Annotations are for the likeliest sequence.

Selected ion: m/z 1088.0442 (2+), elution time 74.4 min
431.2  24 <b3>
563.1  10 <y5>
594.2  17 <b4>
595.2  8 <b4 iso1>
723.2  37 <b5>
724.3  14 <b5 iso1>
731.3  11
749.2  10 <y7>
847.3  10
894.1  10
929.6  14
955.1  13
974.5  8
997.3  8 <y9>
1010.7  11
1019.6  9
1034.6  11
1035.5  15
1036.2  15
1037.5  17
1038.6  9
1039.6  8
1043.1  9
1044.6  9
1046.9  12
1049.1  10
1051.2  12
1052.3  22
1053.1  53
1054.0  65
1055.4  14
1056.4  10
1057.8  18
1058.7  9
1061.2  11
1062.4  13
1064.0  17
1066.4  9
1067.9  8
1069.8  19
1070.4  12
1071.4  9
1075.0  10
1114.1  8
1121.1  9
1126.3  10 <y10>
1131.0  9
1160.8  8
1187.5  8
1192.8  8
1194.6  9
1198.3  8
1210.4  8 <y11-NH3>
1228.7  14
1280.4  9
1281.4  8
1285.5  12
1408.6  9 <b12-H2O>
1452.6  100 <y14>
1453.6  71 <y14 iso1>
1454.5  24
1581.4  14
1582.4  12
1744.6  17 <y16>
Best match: (+57.02)-LFLYEPAGTETFSVESISK
Confidence: about even, 40%
Not ruled out: none of these - about even, 60%
Measured neutral mass: 2174.074 Da

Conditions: Sample conditions: material: liver. Proteins were digested with trypsin. Ions fragmented via CID. Fragment tolerance: 0.5 m/z.